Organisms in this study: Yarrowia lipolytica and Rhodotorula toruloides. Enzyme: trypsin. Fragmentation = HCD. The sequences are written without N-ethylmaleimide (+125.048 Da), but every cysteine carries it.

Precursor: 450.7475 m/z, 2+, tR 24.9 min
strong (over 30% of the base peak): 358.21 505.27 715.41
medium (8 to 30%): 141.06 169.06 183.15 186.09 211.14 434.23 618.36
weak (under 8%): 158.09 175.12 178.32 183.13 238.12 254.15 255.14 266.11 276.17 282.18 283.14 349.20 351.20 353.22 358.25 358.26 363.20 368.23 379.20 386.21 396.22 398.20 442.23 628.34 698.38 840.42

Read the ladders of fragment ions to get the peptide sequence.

Taking the precursor at m/z 450.7475 with its charge of 2+, we get a neutral mass of 899.480 Da.

Starting from water plus a proton (19.018), the y series reads from the C-terminus:
y1 175.12: +156.10 = R
y2 276.17: +101.05 = T
y3 363.20: +87.03 = S
y4 434.23: +71.03 = A
y5 505.27: +71.04 = A
y6 618.36: +113.09 = L/I
y7 715.41: +97.05 = P
Intact peptide (MH+) less the final y ion: 185.08 = a gap, perhaps A + N, or G + Q

b series | from N-terminus | start H+ (1.007):
b2 186.09: +185.08 = a gap, perhaps A + N, or G + Q
b3 283.14: +97.05 = P
b4 396.22: +113.08 = L/I

Sequence with mass gaps: <185.08>PLAASTR. Read L as L or I.

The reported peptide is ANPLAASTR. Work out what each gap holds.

185.08 = AN (calculated 185.080)
Calculated mass 899.482 Da; observed 899.480 Da.

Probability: 0.99
Fragment annotation: 158.09 a2 | 169.06 b2-17 | 175.12 y1 | 183.15 internal-PL-28 | 186.09 b2 | 211.14 internal-PL | 255.14 a3 | 266.11 b3-17 | 276.17 y2 | 282.18 internal-PLA | 283.14 b3 | 349.20 y7-18^2 | 353.22 internal-PLAA | 358.21 y7^2 | 363.20 y3 | 368.23 a4 | 379.20 b4-17 | 396.22 b4 | 434.23 y4 | 442.23 precursor-17^2 | 505.27 y5 | 618.36 y6 | 698.38 y7-17 | 715.41 y7